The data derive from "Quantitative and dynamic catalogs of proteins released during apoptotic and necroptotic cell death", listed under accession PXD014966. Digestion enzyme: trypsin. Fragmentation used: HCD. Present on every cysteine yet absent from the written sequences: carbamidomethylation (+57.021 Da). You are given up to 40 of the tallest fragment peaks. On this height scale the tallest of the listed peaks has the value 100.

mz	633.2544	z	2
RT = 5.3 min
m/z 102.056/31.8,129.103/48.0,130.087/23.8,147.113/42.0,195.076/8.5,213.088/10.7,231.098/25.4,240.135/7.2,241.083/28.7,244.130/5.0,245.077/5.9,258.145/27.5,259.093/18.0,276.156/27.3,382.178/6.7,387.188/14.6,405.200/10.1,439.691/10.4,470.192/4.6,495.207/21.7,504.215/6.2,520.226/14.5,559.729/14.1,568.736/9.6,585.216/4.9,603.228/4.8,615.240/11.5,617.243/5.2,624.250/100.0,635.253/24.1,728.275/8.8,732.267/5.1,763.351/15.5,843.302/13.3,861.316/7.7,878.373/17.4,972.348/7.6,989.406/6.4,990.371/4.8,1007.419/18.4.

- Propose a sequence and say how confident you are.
  - EEEDKDDEEK 0.99

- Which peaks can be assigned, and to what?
  102.056 [a1], 129.103 [y1-18], 130.087 [y1-17], 147.113 [y1], 231.098 [a2], 241.083 [b2-18], 244.130 [internal DK], 245.077 [internal ED], 258.145 [y2-18], 259.093 [b2], 276.156 [y2], 382.178 [y6(2+)], 387.188 [y3-18], 405.200 [y3], 439.691 [y7(2+)], 495.207 [y8-18(2+)], 504.215 [y8(2+)], 520.226 [y4], 559.729 [y9-18(2+)], 568.736 [y9(2+)], 617.243 [y5-18], 624.250 [p-18(2+)], 635.253 [y5], 728.275 [b6-18], 763.351 [y6], 843.302 [b7-18], 861.316 [b7], 878.373 [y7], 972.348 [b8-18], 989.406 [y8-18], 1007.419 [y8]

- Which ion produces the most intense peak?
  m/z 624.250: p-18(2+), the whole peptide after loss of water.